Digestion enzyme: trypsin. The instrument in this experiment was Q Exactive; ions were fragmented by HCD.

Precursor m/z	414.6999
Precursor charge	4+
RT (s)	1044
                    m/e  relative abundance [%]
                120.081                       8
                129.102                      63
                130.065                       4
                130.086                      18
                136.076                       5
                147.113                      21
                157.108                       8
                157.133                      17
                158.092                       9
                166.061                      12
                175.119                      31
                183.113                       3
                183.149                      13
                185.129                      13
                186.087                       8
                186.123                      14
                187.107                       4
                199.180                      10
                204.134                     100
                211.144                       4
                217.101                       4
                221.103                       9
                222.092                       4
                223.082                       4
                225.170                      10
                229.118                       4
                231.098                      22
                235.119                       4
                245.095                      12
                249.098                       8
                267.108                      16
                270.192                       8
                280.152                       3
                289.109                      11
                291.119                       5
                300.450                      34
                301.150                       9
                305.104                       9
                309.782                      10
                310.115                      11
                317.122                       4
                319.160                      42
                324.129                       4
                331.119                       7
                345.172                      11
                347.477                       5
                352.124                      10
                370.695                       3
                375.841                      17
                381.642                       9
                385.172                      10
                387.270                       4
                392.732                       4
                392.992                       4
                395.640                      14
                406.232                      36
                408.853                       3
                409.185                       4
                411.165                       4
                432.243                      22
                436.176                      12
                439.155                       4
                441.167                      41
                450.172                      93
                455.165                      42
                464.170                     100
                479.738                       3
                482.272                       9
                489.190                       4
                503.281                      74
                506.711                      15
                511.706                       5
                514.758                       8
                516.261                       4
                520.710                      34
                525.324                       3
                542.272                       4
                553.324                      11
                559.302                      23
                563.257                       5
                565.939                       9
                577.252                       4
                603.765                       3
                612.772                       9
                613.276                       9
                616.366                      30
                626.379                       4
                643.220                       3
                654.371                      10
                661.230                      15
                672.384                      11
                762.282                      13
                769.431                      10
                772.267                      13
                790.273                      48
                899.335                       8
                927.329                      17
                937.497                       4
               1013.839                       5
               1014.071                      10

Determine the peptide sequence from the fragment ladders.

Taking the precursor at m/z 414.6999 with its charge of 4+, we get a neutral mass of 1654.770 Da.

y series, read from the C-terminus, beginning at water plus a proton (19.018):
y1 147.113: +128.095 = K
y2 204.134: +57.021 = G
y3 319.160: +115.026 = D
y4 432.243: +113.083 = L/I
y5 503.281: +71.038 = A
y6 616.366: +113.085 = L/I
MH+ minus the last y ion: 1039.41 = a stretch of undetermined residues

We read the b series from the N-terminus, starting from a proton (1.007):
b1 166.061: +165.054 = H with the terminal +27.99
b2 223.082: +57.021 = G
b3 352.124: +129.042 = E
b 661.230: +309.106 = a stretch of undetermined residues
b 790.273: +129.043 = E
b 927.329: +137.056 = H

b 927.329 plus y 616.366 differs from the neutral mass plus two protons by 113.09 = L/I

Partial sequence: (fo)-HGE[gap 309.106]EHLLALDGK. Mass does not tell L from I, so L stands for either.

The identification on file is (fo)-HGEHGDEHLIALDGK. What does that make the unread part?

309.106 Da is HGD, whose residues add up to 309.107.
Calculated mass 1654.770 Da; observed 1654.770 Da.

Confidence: 0.85
Annotated peaks: 147.113 y1 +K; 204.134 y2 +G; 319.160 y3 +D; 432.243 y4 +L; 503.281 y5 +A; 616.366 y6 +I; 166.061 b1 +(fo)-H; 223.082 b2 +G; 352.124 b3 +E; 245.095 b4(2+) +H; 661.230 b6 +GD; 331.119 b6(2+); 790.273 b7 +E; 395.640 b7(2+); 927.329 b8 +H; 464.170 b8(2+); 309.782 b8(3+); 520.710 b9(2+) +L; 347.477 b9(3+); 577.252 b10(2+) +I; 385.172 b10(3+); 612.772 b11(2+) +A; 408.853 b11(3+); 129.102 y1-18; 130.086 y1-17; 186.123 y2-18; 187.107 y2-17; 301.150 y3-18; 643.220 b6-18; 772.267 b7-18; 455.165 b8-18(2+); 511.706 b9-18(2+); 603.765 b11-18(2+); 324.129 a3; 762.282 a7; 899.335 a8; 157.133 int(IA-28); 185.129 int(IA); 229.118 int(LD); 249.098 int(EH-18); 267.108 int(EH); 310.115 int(HGD); 439.155 int(EHGD); 409.185 b11(3+) iso1; 613.276 b11(2+) iso1